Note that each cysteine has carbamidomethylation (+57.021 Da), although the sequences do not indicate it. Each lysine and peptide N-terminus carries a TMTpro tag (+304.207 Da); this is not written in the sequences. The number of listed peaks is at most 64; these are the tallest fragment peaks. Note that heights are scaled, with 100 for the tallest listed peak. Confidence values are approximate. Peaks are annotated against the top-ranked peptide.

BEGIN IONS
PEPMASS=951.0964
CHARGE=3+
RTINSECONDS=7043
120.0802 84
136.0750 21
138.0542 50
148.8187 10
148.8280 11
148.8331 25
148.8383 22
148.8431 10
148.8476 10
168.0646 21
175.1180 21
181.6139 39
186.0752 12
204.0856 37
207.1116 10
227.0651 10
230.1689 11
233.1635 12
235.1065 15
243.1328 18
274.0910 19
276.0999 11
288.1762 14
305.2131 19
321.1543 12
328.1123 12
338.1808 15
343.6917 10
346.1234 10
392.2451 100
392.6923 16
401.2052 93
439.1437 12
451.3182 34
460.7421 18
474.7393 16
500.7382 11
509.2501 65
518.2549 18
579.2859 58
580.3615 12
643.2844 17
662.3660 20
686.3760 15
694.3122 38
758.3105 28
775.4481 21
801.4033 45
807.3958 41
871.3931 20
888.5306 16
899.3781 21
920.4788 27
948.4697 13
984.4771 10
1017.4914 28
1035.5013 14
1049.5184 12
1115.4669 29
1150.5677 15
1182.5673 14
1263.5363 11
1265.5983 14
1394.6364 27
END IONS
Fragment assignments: Imm-F at 120.0802, Imm-Y at 136.0750, y(1) at 175.1180, whole tag at 305.2131, y(2)-17 at 321.1543, internal EDT-18 at 328.1123, y(2) at 338.1808, internal EDT at 346.1234, b(1) at 392.2451, y(5)-64 at 579.2859, y(5) at 643.2844, b(4)-98 at 686.3760, y(6)-64 at 694.3122, y(6) at 758.3105, b(5)-98 at 801.4033, y(7)-64 at 807.3958, y(7) at 871.3931, b(5) at 899.3781, y(8)-64 at 920.4788, b(6)-98 at 948.4697, y(8) at 984.4771, b(7)-98 at 1035.5013, y(9)-64 at 1049.5184, b(7)-18 at 1115.4669, y(10)-64 at 1150.5677, b(8)-98 at 1182.5673, y(11)-64 at 1265.5983, y(12)-64 at 1394.6364
Interpretation: SPS(ph)QDFSFIEDTEILDSAM(ox)YR, 0.95 or S(ph)PSQDFSFIEDTEILDSAM(ox)YR, 0.05
Positional isomers that this scan does not fully resolve.
Calculated mass: 2850.2632 Da; Precursor mass error: +1.5 ppm; Share of listed intensity explained: 49%; Backbone bonds with an ion: 8 of 20; Protein: 182 kDa tankyrase-1-binding protein (TNKS1BP1, Q9C0C2); Position in protein: 1552-1572

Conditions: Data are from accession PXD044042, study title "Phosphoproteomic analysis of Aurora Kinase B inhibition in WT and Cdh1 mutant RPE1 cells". Sample: Homo sapiens. Sample conditions: strain: RPE1; material: cells; tmt mix: wild type and Cdh1 mutant, barasertib and untreated. Enzyme used for proteolysis: trypsin. Fragmentation by HCD; spectra measured on Orbitrap Eclipse.